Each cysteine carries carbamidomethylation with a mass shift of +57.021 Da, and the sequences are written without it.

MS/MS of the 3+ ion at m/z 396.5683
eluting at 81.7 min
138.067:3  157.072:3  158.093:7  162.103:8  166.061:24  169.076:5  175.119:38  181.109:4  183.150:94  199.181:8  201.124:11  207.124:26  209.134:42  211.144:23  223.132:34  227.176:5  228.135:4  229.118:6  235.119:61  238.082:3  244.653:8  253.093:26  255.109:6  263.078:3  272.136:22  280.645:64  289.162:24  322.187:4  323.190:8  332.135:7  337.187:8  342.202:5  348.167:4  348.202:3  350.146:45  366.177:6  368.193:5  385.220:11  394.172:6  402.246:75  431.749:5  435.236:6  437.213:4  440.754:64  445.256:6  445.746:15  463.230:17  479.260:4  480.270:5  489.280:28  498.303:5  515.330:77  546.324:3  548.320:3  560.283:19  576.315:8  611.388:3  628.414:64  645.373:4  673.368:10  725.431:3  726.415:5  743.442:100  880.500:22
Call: PLPHDLLLNR
Confidence: 99%
Competing matches: none
PTMs: none | Chemical formula: C54H90N16O14 | Calculated mass: 1186.6822 Da | Mass error: +0.7 ppm | Explained intensity: 86% | Bonds covered: 8 of 9 | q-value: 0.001 | Protein: Photosystem I P700 chlorophyll a apoprotein A1 (psaA, P12154) | Measured neutral mass: 1186.683 Da | Order taken from the database: P1-L2
Peak labels:
- 743.442: y6
- 183.150: a2
- 515.330: y4
- 402.246: y3
- 628.414: y5
- 280.645: b5^2
- 440.754: y7^2
- 235.119: internal-PH
- 350.146: internal-PHD
- 175.119: y1
- 223.132: b4^2
- 489.280: y8^2
- 253.093: internal-HD
- 207.124: internal-PH-CO
- 289.162: y2
- 211.144: b2
- 880.500: y7
- 272.136: y2-NH3
- 560.283: b5
- 463.230: internal-LPHD
- 201.124: internal-DL-CO
- 385.220: y3-NH3
- 673.368: b6
- 337.187: b6^2
- 576.315: internal-PHDLL
- 199.181: internal-LL-CO
- 158.093: y1-NH3
- 366.177: internal-HDL
- 229.118: internal-DL
- 445.256: b4
- 726.415: y6-NH3
- 498.303: y4-NH3
- 227.176: internal-LL
- 342.202: internal-DLL
- 431.749: y7-H2O^2
- 480.270: y8-H2O^2
- 479.260: internal-HDLL
- 228.135: internal-LN
- 645.373: a6
- 611.388: y5-NH3
- 348.202: internal-LPH
- 725.431: y6-H2O

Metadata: Species: Chlamydomonas reinhardtii. Cleavage enzyme: trypsin. The experiment used Orbitrap Exploris 480 as its mass spectrometer.